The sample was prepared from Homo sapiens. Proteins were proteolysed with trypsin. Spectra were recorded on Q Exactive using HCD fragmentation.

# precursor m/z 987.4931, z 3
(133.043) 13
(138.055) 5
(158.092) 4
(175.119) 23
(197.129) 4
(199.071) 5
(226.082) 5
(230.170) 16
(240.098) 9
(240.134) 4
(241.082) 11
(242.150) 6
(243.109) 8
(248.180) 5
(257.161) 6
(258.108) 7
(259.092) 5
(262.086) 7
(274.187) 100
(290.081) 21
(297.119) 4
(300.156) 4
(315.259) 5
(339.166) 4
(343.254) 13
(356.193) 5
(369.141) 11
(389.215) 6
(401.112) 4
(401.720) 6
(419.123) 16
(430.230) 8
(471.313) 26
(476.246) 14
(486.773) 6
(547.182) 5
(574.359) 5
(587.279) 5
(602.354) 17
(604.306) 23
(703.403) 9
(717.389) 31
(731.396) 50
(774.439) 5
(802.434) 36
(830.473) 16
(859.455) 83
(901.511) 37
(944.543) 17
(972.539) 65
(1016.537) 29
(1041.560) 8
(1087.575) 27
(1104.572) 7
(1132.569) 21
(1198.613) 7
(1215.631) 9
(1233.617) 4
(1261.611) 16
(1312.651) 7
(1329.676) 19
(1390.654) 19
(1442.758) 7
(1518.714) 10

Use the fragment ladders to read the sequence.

Precursor: m/z 987.4931; charge: 3+; neutral mass: 2959.457 Da.

Beginning at water plus a proton (19.018), read the y ions from the C-terminus:
y1 175.119: +156.101 = R
y2 274.187: +99.068 = V
y3 389.215: +115.028 = D
y4 476.246: +87.031 = S
y5 604.306: +128.060 = Q
y6 717.389: +113.083 = L/I
y7 830.473: +113.084 = L/I
y8 901.511: +71.038 = A
y9 1016.537: +115.026 = D
y10 1087.575: +71.038 = A
y11 1215.631: +128.056 = Q
y12 1329.676: +114.045 = N
y13 1442.758: +113.082 = L/I
Step from the last y ion to MH+: 1517.71 = a gap (residues unknown)

Stepping through the b ions from the N-terminus, beginning from a proton (1.007):
b1 343.254: +342.247 = L/I with the terminal +229.16
b2 471.313: +128.059 = Q
b3 602.354: +131.041 = M
b4 731.396: +129.042 = E
b5 802.434: +71.038 = A
b6 859.455: +57.021 = G
b7 972.539: +113.084 = L/I
b8 1132.569: +160.030 = C(+57.02)
b9 1261.611: +129.042 = E
b10 1390.654: +129.043 = E
b11 1518.714: +128.060 = Q

The matched sequence, (+229.16)-LQMEAGLC(+57.02)EEQLNQADALLQSDVR, has a theoretical mass of 2959.458 Da. The ladders do not distinguish L from I.

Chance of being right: 99%
Fragment assignments: immonium C(cam) = 133.043, y1-NH3 = 158.092, y1 = 175.119, tag ion = 230.170, internal EQ-H2O = 240.098, internal EE-H2O = 241.082, internal QL = 242.150, internal NQ = 243.109, y2-NH3 = 257.161, internal EQ = 258.108, internal EE = 259.092, internal C(+57.02)E-CO = 262.086, y2 = 274.187, internal C(+57.02)E = 290.081, internal DAL = 300.156, a1 = 315.259, b1 = 343.254, internal QLN = 356.193, y3 = 389.215, internal C(+57.02)EE-H2O = 401.112, internal C(+57.02)EE = 419.123, b2 = 471.313, y4 = 476.246, internal C(+57.02)EEQ = 547.182, a3 = 574.359, y5-NH3 = 587.279, b3 = 602.354, y5 = 604.306, a4 = 703.403, y6 = 717.389, b4 = 731.396, a5 = 774.439, b5 = 802.434, y7 = 830.473, b6 = 859.455, y8 = 901.511, a7 = 944.543, b7 = 972.539, y9 = 1016.537, y10 = 1087.575, a8 = 1104.572, b8 = 1132.569, y11-NH3 = 1198.613, y11 = 1215.631, a9 = 1233.617, b9 = 1261.611, y12-NH3 = 1312.651, y12 = 1329.676, b10 = 1390.654, y13 = 1442.758, b11 = 1518.714